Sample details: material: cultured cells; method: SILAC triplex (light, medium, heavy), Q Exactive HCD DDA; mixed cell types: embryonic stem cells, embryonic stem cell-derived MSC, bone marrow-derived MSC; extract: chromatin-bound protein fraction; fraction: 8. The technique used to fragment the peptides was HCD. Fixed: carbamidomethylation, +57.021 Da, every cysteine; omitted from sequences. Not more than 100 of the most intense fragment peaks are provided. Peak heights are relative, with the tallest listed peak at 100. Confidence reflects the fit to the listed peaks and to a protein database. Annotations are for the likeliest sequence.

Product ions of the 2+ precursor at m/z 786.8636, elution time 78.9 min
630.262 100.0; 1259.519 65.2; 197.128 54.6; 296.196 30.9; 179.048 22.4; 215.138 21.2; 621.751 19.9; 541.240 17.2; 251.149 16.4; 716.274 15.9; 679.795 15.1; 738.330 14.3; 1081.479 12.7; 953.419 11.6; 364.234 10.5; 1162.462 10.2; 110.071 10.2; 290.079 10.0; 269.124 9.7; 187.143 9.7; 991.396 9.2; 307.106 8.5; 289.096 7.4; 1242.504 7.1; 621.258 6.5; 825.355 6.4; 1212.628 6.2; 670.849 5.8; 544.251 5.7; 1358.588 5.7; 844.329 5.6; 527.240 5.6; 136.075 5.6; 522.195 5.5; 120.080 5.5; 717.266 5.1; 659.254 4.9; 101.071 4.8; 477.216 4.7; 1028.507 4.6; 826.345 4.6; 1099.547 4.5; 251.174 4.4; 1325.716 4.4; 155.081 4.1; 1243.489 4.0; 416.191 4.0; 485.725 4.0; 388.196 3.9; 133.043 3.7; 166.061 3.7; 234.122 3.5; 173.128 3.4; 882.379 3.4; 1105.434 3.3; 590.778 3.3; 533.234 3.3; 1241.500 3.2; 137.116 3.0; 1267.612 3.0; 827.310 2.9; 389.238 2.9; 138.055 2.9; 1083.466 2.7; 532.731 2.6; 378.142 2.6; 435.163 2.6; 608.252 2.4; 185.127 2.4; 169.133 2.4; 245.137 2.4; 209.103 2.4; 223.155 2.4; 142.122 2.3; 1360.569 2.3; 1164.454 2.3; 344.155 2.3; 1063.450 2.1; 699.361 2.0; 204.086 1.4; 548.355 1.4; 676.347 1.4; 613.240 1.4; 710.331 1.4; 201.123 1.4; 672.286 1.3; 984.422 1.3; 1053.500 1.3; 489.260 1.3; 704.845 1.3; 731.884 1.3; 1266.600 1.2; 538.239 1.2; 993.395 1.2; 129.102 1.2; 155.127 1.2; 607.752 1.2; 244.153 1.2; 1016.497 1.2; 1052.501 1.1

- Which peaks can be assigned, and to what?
  179.048 y1
307.106 y2
378.142 y3
435.163 y4
522.195 y5
659.254 y6
716.274 y7
844.329 y8
991.396 y9
1105.434 y10
1162.462 y11
1259.519 y12
630.262 y12^2
1358.588 y13
679.795 y13^2
215.138 b2
1266.600 b13
289.096 y2-H2O
290.079 y2-NH3
827.310 y8-NH3
1241.500 y12-H2O
1242.504 y12-NH3
621.258 y12-H2O^2
621.751 y12-NH3^2
197.128 b2-H2O
296.196 b3-H2O
187.143 a2
155.081 internal PG
173.128 internal TV-CO
201.123 internal TV
269.124 internal PGN
344.155 internal SGAQ
416.191 internal PGNF
544.251 internal PGNFQ
101.071 imm. Q
110.071 imm. H
120.080 imm. F
133.043 imm. C(cam)

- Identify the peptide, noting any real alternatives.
  ITVPGNFQGHSGAQC
Confidence in the match: almost certain, 99%

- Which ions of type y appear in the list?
  y1, y2, y3, y4, y5, y6, y7, y8, y9, y10, y11, y12 and y13.